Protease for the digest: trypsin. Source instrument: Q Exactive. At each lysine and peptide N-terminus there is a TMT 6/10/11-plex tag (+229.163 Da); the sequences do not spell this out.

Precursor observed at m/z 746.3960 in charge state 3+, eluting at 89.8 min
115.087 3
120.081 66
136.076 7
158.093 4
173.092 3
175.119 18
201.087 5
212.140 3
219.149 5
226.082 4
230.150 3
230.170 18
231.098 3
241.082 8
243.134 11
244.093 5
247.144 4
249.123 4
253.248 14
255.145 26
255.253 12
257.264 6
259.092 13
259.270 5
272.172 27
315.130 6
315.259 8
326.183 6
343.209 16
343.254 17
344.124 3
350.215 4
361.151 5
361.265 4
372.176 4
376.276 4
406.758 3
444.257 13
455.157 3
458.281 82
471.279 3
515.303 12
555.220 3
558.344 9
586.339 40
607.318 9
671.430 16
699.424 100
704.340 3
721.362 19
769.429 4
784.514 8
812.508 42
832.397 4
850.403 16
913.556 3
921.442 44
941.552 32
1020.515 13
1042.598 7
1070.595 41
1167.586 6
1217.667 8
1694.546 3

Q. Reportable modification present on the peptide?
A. Affirmative: deamidation on N2.

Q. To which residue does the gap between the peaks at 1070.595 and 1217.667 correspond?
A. Spacing 147.072 -> phenylalanine (F), residue mass 147.068.

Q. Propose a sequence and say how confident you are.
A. LN(deam)GALLEEFVAENYTAPR
Reliability: 99%

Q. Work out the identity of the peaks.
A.
* 120.081 = imm(F)
* 136.076 = imm(Y)
* 158.093 = y(1)-NH3
* 173.092 = int. TA
* 175.119 = y(1)
* 201.087 = int. AE
* 219.149 = int. FV-CO
* 226.082 = int. EN-H2O
* 230.170 = whole tag
* 231.098 = int. EE-CO
* 241.082 = int. EE-H2O
* 243.134 = int. LE
* 244.093 = int. EN
* 247.144 = int. FV
* 255.145 = y(2)-NH3
* 259.092 = int. EE
* 272.172 = y(2)
* 315.130 = int. AEN
* 315.259 = a(1)
* 326.183 = y(3)-NH3
* 343.209 = y(3)
* 343.254 = b(1)
* 372.176 = int. LEE
* 444.257 = y(4)
* 458.281 = b(2)
* 515.303 = b(3)
* 558.344 = a(4)
* 586.339 = b(4)
* 607.318 = y(5)
* 671.430 = a(5)
* 699.424 = b(5)
* 704.340 = y(6)-NH3
* 721.362 = y(6)
* 784.514 = a(6)
* 812.508 = b(6)
* 832.397 = y(7)-H2O
* 850.403 = y(7)
* 913.556 = a(7)
* 921.442 = y(8)
* 941.552 = b(7)
* 1020.515 = y(9)
* 1042.598 = a(8)
* 1070.595 = b(8)
* 1167.586 = y(10)
* 1217.667 = b(9)

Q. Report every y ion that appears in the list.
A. y1, y2, y3, y4, y5, y6, y7, y8, y9 and y10.

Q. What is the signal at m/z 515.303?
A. Peak at m/z 515.303, assigned b(3): the first 3 residues (LNG), charge 1+.

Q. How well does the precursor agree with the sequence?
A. Taking 746.3932 as the calculated m/z, the error equals +3.7 ppm.